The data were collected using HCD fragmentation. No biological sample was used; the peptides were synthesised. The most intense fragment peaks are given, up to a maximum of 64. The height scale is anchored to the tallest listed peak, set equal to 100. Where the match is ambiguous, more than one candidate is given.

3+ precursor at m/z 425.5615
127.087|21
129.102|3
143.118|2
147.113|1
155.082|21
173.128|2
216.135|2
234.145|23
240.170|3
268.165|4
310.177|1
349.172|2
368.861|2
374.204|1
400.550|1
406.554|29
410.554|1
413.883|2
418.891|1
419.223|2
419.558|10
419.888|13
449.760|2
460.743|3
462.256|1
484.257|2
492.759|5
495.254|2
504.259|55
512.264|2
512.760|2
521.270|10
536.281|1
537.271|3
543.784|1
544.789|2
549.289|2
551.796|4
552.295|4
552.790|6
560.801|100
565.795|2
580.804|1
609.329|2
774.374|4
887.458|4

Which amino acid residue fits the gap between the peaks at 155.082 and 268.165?
Gap 113.083: leucine or isoleucine (L/I), residue mass 113.084.

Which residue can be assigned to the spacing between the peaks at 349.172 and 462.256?
For a gap of 113.084, the match is leucine or isoleucine (L/I), with residue mass 113.084.

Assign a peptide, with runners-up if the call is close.
- GPLSRTNSIDSK - 99%

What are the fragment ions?
a2 = 127.087, y1-H2O = 129.102, y1 = 147.113, b2 = 155.082, y2-H2O = 216.135, y2 = 234.145, a3 = 240.170, b3 = 268.165, y3 = 349.172, y10+++ = 374.204, y11+++ = 406.554, precursor-H2O+++ = 419.558, precursor-NH3+++ = 419.888, y8++ = 460.743, y4 = 462.256, y9-H2O++ = 495.254, y9++ = 504.259, b10-H2O++ = 512.264, b10-NH3++ = 512.760, b10++ = 521.270, y5 = 549.289, y10-H2O++ = 551.796, y10-H2O++ isotope = 552.295, y10++ = 560.801, y11++ = 609.329